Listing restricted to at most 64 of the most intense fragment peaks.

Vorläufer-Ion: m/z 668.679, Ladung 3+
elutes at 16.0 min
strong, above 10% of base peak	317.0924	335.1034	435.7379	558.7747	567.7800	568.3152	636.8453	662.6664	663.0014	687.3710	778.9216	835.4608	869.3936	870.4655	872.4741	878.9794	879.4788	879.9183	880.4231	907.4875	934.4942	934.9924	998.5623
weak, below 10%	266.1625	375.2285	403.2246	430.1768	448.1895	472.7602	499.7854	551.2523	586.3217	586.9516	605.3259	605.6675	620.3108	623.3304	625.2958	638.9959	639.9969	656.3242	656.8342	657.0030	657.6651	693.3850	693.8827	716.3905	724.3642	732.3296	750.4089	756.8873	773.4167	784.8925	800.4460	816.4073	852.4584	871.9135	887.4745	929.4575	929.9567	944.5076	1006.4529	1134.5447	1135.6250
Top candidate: no confident match
Neutral mass: 2003.015 Da

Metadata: Material from Homo sapiens was analysed. Experimental condition: material: cerebral cortex; clinical group: Alzheimer disease; extract: sarkosyl-insoluble fraction. Peptides were produced with trypsin as the protease. Spectra were acquired on timsTOF Pro.